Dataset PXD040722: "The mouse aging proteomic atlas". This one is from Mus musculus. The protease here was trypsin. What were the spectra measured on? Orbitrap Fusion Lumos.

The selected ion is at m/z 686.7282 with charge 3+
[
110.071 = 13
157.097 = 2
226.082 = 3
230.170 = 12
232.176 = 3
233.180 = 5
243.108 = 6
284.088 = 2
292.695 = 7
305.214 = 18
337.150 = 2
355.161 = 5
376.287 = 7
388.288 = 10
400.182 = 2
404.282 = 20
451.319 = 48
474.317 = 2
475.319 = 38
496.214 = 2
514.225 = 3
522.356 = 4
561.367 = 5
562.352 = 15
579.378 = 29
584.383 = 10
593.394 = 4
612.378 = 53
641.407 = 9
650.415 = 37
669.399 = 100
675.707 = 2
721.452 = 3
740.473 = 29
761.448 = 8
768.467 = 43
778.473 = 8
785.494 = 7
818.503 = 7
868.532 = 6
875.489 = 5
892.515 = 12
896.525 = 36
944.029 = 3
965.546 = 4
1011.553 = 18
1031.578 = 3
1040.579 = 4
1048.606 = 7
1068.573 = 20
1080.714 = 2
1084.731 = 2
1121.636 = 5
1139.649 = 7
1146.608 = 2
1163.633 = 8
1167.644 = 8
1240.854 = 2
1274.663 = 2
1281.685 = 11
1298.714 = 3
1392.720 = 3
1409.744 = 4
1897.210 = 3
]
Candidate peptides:
1. [TMTpro]-VAHGVQNGVNQAQK[TMTpro] (firm, 99%)
Modified residues: a TMTpro tag on the N-terminus and a TMTpro tag on K14; Molecular formula: C76[13C]14H150N24[15N]4O26; Intensity explained: 74%; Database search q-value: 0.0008; Neutral mass: 2057.163 Da; Order not fixed by the main ion series: G8-V9
Assigned peaks:
b4 669.399
b3 612.378
y1 451.319
b5 768.467
b2 475.319
y3 650.415
b6 896.525
y2 579.378
a5 740.473
b1 404.282
cleaved tag 305.214
y2-NH3 562.352
imm(H) 110.071
y5 892.515
a3 584.383
a4 641.407
y4 778.473
y4-NH3 761.448
a1 376.287
y7 1048.606
internal QN 243.108
a6 868.532
y2-H2O 561.367
y5-NH3 875.489
y7-NH3 1031.578
internal GV 157.097